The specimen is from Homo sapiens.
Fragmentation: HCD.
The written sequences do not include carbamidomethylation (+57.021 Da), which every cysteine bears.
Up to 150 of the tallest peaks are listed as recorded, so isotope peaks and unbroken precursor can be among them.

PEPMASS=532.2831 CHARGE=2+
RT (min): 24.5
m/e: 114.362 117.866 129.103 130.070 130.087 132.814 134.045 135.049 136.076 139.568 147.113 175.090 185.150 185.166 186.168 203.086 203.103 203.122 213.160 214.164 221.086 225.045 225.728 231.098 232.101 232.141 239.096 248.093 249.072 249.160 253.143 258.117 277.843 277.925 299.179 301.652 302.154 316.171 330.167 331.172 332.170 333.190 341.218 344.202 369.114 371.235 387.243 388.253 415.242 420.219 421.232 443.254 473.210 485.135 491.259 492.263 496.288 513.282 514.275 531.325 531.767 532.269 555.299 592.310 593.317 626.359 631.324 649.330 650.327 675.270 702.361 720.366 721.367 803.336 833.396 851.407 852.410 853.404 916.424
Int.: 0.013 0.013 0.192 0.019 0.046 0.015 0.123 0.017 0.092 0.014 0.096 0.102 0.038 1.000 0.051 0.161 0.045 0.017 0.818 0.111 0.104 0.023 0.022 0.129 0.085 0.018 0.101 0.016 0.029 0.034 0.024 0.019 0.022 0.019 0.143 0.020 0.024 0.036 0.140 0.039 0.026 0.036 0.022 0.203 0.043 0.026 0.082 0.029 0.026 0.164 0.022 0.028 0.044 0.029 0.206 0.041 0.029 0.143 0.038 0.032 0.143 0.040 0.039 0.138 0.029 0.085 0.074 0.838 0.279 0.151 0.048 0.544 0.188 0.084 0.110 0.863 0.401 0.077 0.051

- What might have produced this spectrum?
  LVMAGTASTGR (prob. 99%)

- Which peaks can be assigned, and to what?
  175.09: internal MA-CO, 185.17: a2, 186.17: a2 isotope, 203.09: internal MA, 213.16: b2, 214.16: b2 isotope, 232.14: y2, 302.15: internal VMA, 333.19: y3, 344.20: b3, 387.24: a4, 415.24: b4, 420.22: y4, 491.26: y5, 492.26: y5 isotope, 555.30: b6-H2O, 592.31: y6, 593.32: y6 isotope, 631.32: y7-H2O, 649.33: y7, 702.36: y8-H2O, 720.37: y8, 721.37: y8 isotope, 833.40: y9-H2O, 851.41: y9, 852.41: y9 isotope

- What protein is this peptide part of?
  Phosphatidate phosphatase LPIN3 (LPIN3, Q9BQK8), residues 131 to 141.